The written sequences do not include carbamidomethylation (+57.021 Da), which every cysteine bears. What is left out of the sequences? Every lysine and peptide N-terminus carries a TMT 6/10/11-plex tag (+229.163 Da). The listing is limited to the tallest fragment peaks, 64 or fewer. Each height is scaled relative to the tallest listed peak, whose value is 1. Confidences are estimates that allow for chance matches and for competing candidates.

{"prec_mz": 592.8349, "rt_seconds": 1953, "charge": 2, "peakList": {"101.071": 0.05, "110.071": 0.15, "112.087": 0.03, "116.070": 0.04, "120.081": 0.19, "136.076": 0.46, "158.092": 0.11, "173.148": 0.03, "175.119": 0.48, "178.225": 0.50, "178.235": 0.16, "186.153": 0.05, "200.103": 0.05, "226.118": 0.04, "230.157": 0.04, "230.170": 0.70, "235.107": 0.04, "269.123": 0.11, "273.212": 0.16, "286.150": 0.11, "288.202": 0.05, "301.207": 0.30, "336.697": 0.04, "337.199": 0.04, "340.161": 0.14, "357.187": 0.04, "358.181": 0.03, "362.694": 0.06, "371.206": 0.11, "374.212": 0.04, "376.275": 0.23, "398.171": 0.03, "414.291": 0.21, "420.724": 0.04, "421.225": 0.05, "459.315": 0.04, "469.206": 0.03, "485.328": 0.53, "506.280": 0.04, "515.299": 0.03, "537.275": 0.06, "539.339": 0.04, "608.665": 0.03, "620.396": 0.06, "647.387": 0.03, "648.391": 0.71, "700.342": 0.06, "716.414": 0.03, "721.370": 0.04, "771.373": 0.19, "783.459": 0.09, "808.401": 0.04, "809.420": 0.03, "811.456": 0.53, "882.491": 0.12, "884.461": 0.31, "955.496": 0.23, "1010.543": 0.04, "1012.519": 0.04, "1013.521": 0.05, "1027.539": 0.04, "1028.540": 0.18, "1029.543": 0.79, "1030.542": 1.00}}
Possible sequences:
1. ALAYYAQR	0.99
Monoisotopic mass: 1183.6552 Da
Intensity explained: 54%
Bond coverage: 7 of 7
Source protein: Hormone-sensitive lipase (Lipe, P15304)
Residues: 423-430
Measured neutral mass: 1183.655 Da
Stretches of unproven order: none
Annotated peaks: 648.39 (b(4)); 230.17 (cleaved tag); 811.46 (b(5)); 485.33 (b(3)); 175.12 (y(1)); 136.08 (imm Y); 884.46 (y(7)); 301.21 (b(1)); 414.29 (b(2)); 771.37 (y(6)); 273.21 (a(1)); 882.49 (b(6)); 286.15 (y(2)-NH3); 158.09 (y(1)-NH3); 783.46 (a(5)); 537.28 (y(4)); 620.40 (a(4)); 700.34 (y(5)); 101.07 (imm Q); 200.10 (internal AQ); 374.21 (y(3)); 357.19 (y(3)-NH3); 1010.54 (b(7)); 235.11 (internal AY); 112.09 (imm R-NH3); 398.17 (internal AYY); 469.21 (internal AYYA)

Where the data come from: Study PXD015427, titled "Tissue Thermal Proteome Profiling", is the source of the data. Sample: Rattus norvegicus. The peptides result from digestion with trypsin. Spectra from Q Exactive, fragmentation method HCD.